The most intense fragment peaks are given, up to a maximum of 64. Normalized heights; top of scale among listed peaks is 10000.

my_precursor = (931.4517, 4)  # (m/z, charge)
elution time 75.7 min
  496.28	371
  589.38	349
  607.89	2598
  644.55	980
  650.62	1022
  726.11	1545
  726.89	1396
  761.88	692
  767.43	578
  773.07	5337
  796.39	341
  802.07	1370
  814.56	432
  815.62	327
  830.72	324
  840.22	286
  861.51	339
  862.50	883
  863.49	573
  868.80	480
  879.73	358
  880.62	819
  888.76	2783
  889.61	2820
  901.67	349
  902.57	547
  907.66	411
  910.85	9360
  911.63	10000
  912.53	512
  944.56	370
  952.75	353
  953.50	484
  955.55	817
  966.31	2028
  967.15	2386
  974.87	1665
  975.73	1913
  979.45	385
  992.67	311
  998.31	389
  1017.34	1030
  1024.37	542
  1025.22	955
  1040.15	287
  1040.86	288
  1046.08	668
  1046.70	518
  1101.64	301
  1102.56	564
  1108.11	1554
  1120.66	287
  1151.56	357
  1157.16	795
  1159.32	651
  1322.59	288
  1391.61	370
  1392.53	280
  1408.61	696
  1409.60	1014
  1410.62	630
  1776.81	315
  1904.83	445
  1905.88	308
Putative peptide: NAAFGQSGGAGSDSNSPGNVQPNSAPSVESHPVLEK[TMT6plex], 90%
Modifications: a TMT 6/10/11-plex tag on K36
Calculated monoisotopic mass: 3721.7771 Da
Mass error: +0.2 ppm
Taxon: Homo sapiens
Measured neutral mass: 3721.778 Da
Assigned peaks: 910.85 y15^2; 773.07 b18-H2O^2; 888.76 b20^2; 974.87 y16^2; 726.11 y11^2; 1408.61 b16; 1102.56 b13-H2O; 814.56 y5; 1391.61 b16-NH3; 589.38 b6; 861.51 b10; 1120.66 b13; 1392.53 b16-NH3 iso1

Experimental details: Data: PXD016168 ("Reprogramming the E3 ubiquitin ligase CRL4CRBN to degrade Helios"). Species sampled: Homo sapiens. Experimental condition: run type: fraction series; strain: Jurkat; material: cells; health: T-cell acute lymphoblastic leukemia cell line; time: 4 hours; tmt channels: vehicle (DMSO) x3, ALV1 1 µM, ALV2 1 µM; fraction: 24. Proteolysis: trypsin. How were the spectra acquired? On Orbitrap Fusion Lumos, using CID. Low-resolution MS/MS; allow 0.5 m/z on fragment masses.